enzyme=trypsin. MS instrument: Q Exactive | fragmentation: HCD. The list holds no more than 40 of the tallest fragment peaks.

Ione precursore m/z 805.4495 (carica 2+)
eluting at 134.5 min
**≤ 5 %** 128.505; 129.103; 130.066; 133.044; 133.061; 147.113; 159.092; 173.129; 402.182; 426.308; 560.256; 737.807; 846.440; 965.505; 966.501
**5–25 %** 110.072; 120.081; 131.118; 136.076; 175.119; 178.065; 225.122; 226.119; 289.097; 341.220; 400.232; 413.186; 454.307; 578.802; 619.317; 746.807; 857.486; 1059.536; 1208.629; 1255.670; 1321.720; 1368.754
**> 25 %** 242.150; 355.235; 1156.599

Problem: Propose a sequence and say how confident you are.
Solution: IQIVPSDSGLSLPQR, near certain, 99%

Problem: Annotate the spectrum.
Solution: y1 +R 175.119, y3 +PQ 400.232, y8 857.486, y10 +SD 1059.536, y11 +P 1156.599, y11^2+ 578.802, y12 +V 1255.670, y13 +I 1368.754, b2 +IQ 242.150, b3 +I 355.235, b4 +V 454.307, b2-NH3 225.122, a4 426.308, int. PQ 226.119, int. QIV 341.220

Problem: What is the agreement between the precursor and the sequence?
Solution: The theoretical value, m/z 805.4490, yields a relative error of +0.6 ppm.

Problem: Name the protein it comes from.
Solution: Nuclear receptor subfamily 2, group C, member 1 (NR2C1, A0A1D5P5I7, Gallus gallus), residues 38 to 52; the same sequence is also encoded elsewhere (other genes: 1).

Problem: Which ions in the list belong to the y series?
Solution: y1, y3, y8, y10, y11, y12 and y13.